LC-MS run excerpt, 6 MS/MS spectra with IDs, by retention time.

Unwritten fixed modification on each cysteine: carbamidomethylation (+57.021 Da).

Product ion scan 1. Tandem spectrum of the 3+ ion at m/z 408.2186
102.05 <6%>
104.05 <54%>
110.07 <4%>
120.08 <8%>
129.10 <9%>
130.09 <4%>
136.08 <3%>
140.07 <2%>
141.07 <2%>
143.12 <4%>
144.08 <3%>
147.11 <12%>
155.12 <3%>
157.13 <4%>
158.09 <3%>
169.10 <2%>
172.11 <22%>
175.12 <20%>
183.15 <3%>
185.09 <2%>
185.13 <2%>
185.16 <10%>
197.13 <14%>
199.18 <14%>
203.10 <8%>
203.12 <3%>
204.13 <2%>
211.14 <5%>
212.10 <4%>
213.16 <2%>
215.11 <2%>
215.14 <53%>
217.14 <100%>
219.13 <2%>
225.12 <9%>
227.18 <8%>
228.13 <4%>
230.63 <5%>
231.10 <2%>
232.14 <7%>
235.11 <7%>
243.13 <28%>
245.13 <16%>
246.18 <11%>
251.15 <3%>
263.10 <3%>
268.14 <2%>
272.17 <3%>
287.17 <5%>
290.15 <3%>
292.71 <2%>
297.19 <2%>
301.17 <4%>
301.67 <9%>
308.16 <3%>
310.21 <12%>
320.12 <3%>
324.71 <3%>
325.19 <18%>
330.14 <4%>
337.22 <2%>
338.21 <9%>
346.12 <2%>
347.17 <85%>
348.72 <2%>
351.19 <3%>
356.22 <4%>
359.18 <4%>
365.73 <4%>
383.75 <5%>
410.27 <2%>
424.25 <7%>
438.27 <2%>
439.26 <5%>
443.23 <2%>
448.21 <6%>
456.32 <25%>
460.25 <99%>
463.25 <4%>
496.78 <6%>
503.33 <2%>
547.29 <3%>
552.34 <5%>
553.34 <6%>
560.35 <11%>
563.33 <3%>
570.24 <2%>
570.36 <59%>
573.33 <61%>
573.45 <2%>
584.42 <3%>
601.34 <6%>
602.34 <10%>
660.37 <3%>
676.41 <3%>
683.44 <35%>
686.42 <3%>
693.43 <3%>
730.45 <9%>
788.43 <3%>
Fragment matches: 102.05 imm(E) | 120.08 imm(F) | 129.10 y1-H2O | 130.09 y1-NH3 | 147.11 y1 | 203.10 a2 | 231.10 b2 | 337.22 y6²⁺ | 346.12 b3 | 365.73 y7²⁺ | 439.26 y8²⁺ | 496.78 y9²⁺ | 503.33 y4 | 560.35 y5 | 730.45 y7
Assignment: TEDFGLGSIRK
ID confidence: 0.90
Calculated monoisotopic mass: 1221.6354 Da
Precursor mass error: -1.1 ppm
Intensity explained: 8%
Probable co-eluting peptide: LALHQLVTDGR (3+, m/z 408.23): 175.12 y1 | 185.13 b2 | 232.14 y2 | 347.17 y3 | 448.21 y4 | 563.33 b5 | 660.37 y6 | 676.41 b6

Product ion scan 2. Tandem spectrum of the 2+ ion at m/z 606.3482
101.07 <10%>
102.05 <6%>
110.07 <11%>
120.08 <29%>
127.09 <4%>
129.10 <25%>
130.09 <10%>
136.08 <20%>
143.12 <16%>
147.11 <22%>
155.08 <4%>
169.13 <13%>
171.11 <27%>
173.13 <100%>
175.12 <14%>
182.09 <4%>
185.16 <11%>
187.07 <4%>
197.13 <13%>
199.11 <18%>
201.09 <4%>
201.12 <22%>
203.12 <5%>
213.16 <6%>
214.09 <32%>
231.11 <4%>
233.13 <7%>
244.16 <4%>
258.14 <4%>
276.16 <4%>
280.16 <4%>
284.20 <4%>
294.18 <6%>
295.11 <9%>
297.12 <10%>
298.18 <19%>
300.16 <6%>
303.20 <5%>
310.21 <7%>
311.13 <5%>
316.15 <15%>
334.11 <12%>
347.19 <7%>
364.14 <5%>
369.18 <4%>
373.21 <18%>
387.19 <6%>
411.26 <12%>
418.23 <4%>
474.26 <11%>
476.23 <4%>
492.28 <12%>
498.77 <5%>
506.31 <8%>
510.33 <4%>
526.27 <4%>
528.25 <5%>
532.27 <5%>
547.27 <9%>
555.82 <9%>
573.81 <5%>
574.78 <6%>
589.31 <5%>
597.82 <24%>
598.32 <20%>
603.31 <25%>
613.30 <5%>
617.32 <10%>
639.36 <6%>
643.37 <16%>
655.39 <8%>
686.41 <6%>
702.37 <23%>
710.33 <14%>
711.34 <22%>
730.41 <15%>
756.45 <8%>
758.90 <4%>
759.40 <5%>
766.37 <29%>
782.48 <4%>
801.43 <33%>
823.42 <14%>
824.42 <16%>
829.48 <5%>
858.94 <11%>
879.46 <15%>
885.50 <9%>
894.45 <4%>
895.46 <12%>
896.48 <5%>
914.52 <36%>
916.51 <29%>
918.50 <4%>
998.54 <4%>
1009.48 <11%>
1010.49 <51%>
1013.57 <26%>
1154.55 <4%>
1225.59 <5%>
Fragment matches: 102.05 imm(E) | 129.10 y1-H2O | 130.09 y1-NH3 | 147.11 y1 | 171.11 a2 | 199.11 b2 | 258.14 y2-H2O | 276.16 y2 | 280.16 b3-H2O | 298.18 b3 | 310.21 int(PVL) | 373.21 y3 | 411.26 b4 | 474.26 y4 | 510.33 b5 | 555.82 y10²⁺ | 702.37 y6 | 801.43 y7 | 914.52 y8
Assignment: TPVLVVETPEK
ID confidence: 0.99
Calculated monoisotopic mass: 1210.6809 Da
Precursor mass error: +0.8 ppm
Intensity explained: 24%
Probable co-eluting peptide: SIDALYAEAEK (2+, m/z 605.30): 201.12 b2 | 316.15 b3 | 347.19 y3 | 387.19 b4 | 476.23 y4 | 547.27 y5 | 710.33 y6 | 823.42 y7 | 894.45 y8 | 1009.48 y9

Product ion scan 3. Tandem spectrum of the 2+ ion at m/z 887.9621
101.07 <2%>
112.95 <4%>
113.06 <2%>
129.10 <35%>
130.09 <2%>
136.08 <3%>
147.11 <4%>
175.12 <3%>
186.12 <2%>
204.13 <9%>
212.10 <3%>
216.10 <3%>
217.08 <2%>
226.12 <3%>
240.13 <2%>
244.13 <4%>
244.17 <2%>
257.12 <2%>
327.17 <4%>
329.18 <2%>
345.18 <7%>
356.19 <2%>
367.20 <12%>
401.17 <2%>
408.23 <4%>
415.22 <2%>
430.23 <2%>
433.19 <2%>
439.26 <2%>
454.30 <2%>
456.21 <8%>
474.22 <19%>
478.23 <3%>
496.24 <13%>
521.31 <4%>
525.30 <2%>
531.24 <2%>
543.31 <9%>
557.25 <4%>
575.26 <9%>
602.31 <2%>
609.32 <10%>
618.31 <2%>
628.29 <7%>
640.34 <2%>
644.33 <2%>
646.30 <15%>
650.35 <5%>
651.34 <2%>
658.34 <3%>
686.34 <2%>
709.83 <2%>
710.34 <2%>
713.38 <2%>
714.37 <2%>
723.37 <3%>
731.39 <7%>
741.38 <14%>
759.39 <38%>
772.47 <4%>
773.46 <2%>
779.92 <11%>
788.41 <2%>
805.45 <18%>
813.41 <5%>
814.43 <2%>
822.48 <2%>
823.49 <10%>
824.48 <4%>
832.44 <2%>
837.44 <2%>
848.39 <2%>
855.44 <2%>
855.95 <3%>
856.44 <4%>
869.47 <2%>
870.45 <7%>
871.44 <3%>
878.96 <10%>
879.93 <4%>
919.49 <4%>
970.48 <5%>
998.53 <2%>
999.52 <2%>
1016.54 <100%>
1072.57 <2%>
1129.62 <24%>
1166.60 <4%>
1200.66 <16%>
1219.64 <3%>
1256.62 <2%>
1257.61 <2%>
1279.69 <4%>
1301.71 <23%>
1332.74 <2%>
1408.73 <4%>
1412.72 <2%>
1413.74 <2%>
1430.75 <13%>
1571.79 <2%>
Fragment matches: 129.10 y1-H2O | 130.09 y1-NH3 | 136.08 imm(Y) | 147.11 y1 | 186.12 y2-H2O | 204.13 y2 | 212.10 int(PN) | 217.08 b2 | 244.13 int(DK) | 327.17 b3-H2O | 345.18 b3 | 367.20 y3 | 408.23 int(PNPV) | 415.22 int(ETAL) | 430.23 int(KETA) | 439.26 int(PVIE) | 456.21 b4-H2O | 474.22 b4 | 478.23 y4-H2O | 496.24 y4 | 521.31 int(PNPVI) | 557.25 b5-H2O | 575.26 b5 | 609.32 y5 | 618.31 a6 | 628.29 b6-H2O | 646.30 b6 | 650.35 int(PNPVIE) | 731.39 a7 | 741.38 b7-H2O | 759.39 b7 | 779.92 y14²⁺ | 805.45 y7 | 837.44 y15²⁺ | 856.44 b8 | 878.96 p-H2O²⁺ | 919.49 y8 | 970.48 b9 | 998.53 y9-H2O | 999.52 y9-NH3 | 1016.54 y9 | 1129.62 y10 | 1166.60 b11 | 1200.66 y11 | 1279.69 b12 | 1301.71 y12 | 1408.73 b13 | 1430.75 y13 | 1571.79 b14
Assignment: TDKETALPNPVIEYGK
ID confidence: 0.99
Calculated monoisotopic mass: 1773.9149 Da
Precursor mass error: -2.9 ppm
Intensity explained: 79%

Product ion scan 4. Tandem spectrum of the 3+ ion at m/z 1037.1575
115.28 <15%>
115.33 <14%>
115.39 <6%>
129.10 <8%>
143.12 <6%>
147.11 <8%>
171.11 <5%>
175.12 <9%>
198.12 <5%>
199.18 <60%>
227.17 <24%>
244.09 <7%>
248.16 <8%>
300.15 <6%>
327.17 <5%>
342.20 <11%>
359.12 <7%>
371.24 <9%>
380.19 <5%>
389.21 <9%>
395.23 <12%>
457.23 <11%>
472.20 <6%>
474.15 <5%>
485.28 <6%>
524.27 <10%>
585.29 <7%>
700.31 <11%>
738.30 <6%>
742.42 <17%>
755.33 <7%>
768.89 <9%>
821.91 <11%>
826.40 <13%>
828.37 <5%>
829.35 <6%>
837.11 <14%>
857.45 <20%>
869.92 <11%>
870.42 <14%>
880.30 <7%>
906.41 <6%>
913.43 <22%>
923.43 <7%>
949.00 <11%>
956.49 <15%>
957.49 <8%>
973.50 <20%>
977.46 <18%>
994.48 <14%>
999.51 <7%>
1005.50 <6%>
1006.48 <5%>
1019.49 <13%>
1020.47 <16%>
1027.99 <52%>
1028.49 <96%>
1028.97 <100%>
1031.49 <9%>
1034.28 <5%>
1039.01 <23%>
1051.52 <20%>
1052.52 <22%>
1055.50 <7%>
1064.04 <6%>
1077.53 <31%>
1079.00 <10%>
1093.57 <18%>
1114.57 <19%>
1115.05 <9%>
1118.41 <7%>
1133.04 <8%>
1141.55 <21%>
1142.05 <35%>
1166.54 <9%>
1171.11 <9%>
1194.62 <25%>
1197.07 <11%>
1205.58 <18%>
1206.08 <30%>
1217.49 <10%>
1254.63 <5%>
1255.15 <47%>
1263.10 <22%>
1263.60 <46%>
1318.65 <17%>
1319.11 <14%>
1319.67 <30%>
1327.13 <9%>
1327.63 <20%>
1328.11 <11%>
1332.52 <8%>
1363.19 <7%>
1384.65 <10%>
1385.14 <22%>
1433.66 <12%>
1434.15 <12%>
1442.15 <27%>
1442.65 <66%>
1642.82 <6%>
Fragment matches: 129.10 y1-H2O | 147.11 y1 | 199.18 a2 | 227.17 b2 | 248.16 y2 | 342.20 b3 | 359.12 int(DDQ) | 395.23 y3 | 457.23 b4 | 472.20 int(LDDQ) | 474.15 int(DDQD) | 524.27 y4 | 585.29 b5 | 700.31 b6 | 826.40 y14²⁺ | 828.37 b7 | 869.92 y15²⁺ | 870.42 y15²⁺ isotope | 913.43 y16²⁺ | 977.46 y17²⁺ | 994.48 y8 | 1019.49 y18-NH3²⁺ | 1027.99 y18²⁺ | 1028.49 y18²⁺ isotope | 1031.49 p-NH3³⁺ | 1055.50 b9 | 1077.53 y19²⁺ | 1133.04 y20-NH3²⁺ | 1141.55 y20²⁺ | 1142.05 y20²⁺ isotope | 1166.54 y10 | 1197.07 y21-NH3²⁺ | 1205.58 y21²⁺ | 1206.08 y21²⁺ isotope | 1263.10 y22²⁺ | 1263.60 y22²⁺ isotope | 1327.13 y23²⁺ | 1327.63 y23²⁺ isotope | 1384.65 y24²⁺ | 1385.14 y24²⁺ isotope | 1442.15 y25²⁺ | 1442.65 y25²⁺ isotope
Assignment: LLDDQDQQVTQSSTRVEGDQNEVEFTK
ID confidence: 0.99
Calculated monoisotopic mass: 3108.4483 Da
Precursor mass error: +0.7 ppm
Intensity explained: 53%

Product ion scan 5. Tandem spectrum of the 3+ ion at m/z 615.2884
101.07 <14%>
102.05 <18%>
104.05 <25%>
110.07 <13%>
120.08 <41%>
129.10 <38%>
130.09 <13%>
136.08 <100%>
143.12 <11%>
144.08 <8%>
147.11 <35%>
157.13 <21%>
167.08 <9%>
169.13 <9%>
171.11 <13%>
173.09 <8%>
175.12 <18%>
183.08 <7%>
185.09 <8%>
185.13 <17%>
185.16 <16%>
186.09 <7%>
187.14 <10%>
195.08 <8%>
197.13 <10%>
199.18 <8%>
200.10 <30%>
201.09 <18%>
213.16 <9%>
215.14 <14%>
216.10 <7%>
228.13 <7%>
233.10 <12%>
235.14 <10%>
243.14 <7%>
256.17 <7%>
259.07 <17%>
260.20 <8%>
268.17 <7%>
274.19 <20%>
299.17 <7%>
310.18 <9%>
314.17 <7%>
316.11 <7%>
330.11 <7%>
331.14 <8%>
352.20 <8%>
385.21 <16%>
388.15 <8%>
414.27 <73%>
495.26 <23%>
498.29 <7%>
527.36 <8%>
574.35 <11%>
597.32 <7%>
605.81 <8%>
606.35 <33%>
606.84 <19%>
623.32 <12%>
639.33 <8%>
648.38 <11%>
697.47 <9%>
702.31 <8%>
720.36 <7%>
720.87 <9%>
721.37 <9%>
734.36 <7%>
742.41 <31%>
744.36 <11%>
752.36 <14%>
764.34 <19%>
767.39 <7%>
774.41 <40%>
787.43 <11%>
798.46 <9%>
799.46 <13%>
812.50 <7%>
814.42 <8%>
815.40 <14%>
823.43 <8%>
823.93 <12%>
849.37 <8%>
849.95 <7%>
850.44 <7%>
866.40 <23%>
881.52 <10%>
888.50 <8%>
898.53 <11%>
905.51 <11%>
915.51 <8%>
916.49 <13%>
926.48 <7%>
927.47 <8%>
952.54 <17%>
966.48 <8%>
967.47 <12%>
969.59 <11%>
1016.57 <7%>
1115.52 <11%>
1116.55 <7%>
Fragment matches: 101.07 imm(Q) | 102.05 imm(E) | 104.05 imm(M) | 129.10 y1-H2O | 130.09 y1-NH3 | 136.08 imm(Y) | 147.11 y1 | 157.13 a2 | 185.13 b2 | 186.09 int(GGA) | 256.17 b3 | 310.18 y2 | 314.17 int(AEI) | 385.21 b4 | 495.26 y5 | 498.29 b5 | 623.32 y6 | 744.36 b7 | 752.36 y7 | 815.40 b8 | 849.37 y8-NH3 | 866.40 y8
Assignment: LAAEIMDAYNEQGGAYK
ID confidence: 0.98
Calculated monoisotopic mass: 1842.8458 Da
Precursor mass error: -1.3 ppm
Intensity explained: 31%
From protein: Small ribosomal subunit protein uS7 (rpsG, A0A3E4IQH7)
Residues: 122-138

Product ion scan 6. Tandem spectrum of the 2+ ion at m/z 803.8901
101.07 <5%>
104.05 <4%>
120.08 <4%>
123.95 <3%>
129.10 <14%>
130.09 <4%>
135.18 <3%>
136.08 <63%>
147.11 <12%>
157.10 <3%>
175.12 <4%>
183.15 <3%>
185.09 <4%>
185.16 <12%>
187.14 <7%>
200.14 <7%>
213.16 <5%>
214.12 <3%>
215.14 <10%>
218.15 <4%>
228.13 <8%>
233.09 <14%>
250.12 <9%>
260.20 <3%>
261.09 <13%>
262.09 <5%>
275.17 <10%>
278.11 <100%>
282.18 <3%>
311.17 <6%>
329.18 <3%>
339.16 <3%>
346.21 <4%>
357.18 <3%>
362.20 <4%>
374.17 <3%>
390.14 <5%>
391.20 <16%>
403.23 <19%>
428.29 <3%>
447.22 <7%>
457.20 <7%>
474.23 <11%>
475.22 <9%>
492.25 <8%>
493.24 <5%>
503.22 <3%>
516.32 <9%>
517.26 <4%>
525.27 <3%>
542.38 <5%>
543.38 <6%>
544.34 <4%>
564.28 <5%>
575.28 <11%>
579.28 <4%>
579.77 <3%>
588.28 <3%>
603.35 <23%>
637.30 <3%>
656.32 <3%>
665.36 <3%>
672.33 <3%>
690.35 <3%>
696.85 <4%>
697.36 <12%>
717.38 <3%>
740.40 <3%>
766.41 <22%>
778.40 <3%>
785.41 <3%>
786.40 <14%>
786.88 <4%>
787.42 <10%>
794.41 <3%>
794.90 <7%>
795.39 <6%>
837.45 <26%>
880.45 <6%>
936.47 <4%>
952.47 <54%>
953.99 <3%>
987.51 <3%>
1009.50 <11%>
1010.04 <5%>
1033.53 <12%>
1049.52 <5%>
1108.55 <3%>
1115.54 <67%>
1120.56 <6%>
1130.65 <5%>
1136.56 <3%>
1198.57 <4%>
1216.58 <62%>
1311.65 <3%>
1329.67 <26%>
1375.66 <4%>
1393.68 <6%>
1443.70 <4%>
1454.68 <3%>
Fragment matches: 129.10 y1-H2O | 130.09 y1-NH3 | 136.08 imm(Y) | 147.11 y1 | 187.14 int(LT-CO) | 200.14 y2-H2O | 215.14 int(LT) | 218.15 y2 | 228.13 int(NL) | 250.12 a2 | 261.09 b2-NH3 | 275.17 y3 | 278.11 b2 | 329.18 y4-NH3 | 346.21 y4 | 391.20 b3 | 403.23 y5 | 474.23 b4-H2O | 475.22 b4-NH3 | 492.25 b4 | 516.32 y6 | 603.35 y7 | 637.30 b5-H2O | 766.41 y8 | 795.39 p-NH3²⁺ | 837.45 y9 | 952.47 y10 | 1115.54 y11 | 1198.57 y12-H2O | 1216.58 y12 | 1311.65 y13-H2O | 1329.67 y13 | 1443.70 y14
Assignment: YNLTYDAYSLGAGAK
ID confidence: 0.99
Calculated monoisotopic mass: 1605.7675 Da
Precursor mass error: -1.1 ppm
Intensity explained: 66%

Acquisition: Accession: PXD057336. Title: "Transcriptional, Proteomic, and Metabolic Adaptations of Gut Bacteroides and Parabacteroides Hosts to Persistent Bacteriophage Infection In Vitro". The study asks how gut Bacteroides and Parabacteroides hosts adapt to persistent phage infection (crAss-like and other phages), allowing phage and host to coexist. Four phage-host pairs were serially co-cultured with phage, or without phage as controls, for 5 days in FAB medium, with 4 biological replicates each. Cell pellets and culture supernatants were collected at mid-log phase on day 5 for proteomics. For digestion, trypsin was used. Instrument = Orbitrap Exploris 480; fragmentation = HCD.